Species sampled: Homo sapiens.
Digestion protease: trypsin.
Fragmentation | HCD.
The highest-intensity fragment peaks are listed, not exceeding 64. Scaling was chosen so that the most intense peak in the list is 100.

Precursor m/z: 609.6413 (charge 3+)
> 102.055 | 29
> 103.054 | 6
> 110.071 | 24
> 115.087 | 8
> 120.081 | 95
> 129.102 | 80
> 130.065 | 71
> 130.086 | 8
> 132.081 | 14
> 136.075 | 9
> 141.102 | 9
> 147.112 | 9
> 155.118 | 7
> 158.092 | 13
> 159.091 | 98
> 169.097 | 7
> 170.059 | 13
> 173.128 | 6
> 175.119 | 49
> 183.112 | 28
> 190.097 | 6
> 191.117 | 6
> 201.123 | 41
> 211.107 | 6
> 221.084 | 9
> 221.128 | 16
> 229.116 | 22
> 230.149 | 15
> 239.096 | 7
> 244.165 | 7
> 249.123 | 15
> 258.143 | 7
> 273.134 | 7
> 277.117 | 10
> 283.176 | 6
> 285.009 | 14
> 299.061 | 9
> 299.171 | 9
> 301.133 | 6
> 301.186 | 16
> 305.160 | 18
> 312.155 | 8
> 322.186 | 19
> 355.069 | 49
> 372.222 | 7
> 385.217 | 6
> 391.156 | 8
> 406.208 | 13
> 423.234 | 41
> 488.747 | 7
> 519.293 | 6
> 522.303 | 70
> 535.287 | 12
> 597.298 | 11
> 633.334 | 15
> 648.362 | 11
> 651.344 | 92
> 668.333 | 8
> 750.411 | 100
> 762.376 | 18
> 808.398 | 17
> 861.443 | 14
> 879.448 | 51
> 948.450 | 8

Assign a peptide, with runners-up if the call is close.
* TKAAFENWEVEVTFR (99%)

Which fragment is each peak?
y1 = 175.119 | y2 = 322.186 | y3 = 423.234 | y4 = 522.303 | y5 = 651.344 | y6 = 750.411 | y7 = 879.448 | b2 = 230.149 | b3 = 301.186 | b4 = 372.222 | b5 = 519.293 | b7 = 762.376 | b8 = 948.450 | y1-NH3 = 158.092 | y2-NH3 = 305.160 | y3-NH3 = 406.208 | y5-H2O = 633.334 | y7-H2O = 861.443 | b3-H2O = 283.176 | int(VT-CO) = 173.128 | int(VT-H2O) = 183.112 | int(VT) = 201.123 | int(EV-H2O) = 211.107 | int(TF-CO) = 221.128 | int(EV) = 229.116 | int(TF) = 249.123 | int(FE) = 277.117 | Imm-E = 102.055 | Imm-F = 120.081 | Imm-W = 159.091

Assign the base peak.
The peak at m/z 750.411 belongs to y6, i.e. the last 6 residues (VEVTFR), charge 1+.

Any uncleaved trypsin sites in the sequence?
Yes, 1; the enzyme did not cut after K2.